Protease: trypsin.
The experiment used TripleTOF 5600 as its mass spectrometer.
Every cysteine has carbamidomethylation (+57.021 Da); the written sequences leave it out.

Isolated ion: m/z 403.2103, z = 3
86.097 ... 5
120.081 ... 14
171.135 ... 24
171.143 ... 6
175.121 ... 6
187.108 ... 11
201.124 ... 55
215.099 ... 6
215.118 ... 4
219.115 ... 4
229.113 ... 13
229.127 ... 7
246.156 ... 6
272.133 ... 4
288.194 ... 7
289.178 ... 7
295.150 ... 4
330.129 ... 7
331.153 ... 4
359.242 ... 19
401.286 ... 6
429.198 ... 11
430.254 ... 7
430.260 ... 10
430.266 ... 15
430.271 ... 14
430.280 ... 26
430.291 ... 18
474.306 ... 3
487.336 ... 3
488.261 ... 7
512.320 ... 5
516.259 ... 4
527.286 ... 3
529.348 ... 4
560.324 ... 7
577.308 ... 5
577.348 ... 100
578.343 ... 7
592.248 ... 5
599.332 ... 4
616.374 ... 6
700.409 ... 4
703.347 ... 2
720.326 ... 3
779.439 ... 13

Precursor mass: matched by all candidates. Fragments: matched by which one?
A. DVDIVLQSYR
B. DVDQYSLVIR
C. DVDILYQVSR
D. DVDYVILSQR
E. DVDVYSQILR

DVDVYSQILR, option E.

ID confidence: very strong, 99%
Peaks accounted for: 86.097 [imm(L/I)]; 175.121 [y1+]; 187.108 [a2+]; 215.099 [b2+]; 330.129 [b3+]; 401.286 [y3+]; 429.198 [b4+]; 488.261 [y8-H2O++]; 512.320 [y4-NH3+]; 529.348 [y4+]; 616.374 [y5+]; 779.439 [y6+]